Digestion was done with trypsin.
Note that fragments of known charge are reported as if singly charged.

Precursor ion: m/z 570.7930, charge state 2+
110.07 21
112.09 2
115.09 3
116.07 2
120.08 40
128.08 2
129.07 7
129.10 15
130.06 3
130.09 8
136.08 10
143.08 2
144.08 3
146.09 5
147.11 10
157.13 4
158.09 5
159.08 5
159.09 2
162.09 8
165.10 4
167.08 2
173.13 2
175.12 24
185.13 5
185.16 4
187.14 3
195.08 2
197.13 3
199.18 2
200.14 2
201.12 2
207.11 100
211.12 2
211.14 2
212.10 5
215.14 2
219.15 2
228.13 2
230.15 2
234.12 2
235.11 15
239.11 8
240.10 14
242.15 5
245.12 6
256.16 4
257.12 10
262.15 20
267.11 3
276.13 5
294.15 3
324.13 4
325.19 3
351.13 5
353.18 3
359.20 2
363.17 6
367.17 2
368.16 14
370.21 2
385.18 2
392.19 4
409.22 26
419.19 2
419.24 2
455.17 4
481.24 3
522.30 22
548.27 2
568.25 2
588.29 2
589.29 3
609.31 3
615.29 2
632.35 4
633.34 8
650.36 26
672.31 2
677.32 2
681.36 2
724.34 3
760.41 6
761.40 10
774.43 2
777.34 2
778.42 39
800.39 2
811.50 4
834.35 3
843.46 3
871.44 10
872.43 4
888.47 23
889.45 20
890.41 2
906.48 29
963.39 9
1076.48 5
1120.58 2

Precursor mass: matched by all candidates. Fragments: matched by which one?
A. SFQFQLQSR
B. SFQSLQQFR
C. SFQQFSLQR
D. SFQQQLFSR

D, SFQQQLFSR.

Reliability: 0.99
Matched peaks: immonium R-NH3 (112.09) | immonium F (120.08) | y1-NH3+ (158.09) | y1+ (175.12) | a2+ (207.11) | b2+ (235.11) | QL internal (242.15) | y2-NH3+ (245.12) | QQ internal (257.12) | y2+ (262.15) | FQ internal (276.13) | b3+ (363.17) | QQL internal (370.21) | QQQ internal (385.18) | y3-NH3+ (392.19) | y3+ (409.22) | y4+ (522.30) | y5-H2O+ (632.35) | y5-NH3+ (633.34) | y5+ (650.36) | y6-H2O+ (760.41) | y6-NH3+ (761.40) | y6+ (778.42) | y7-H2O+ (888.47) | y7-NH3+ (889.45) | y7+ (906.48)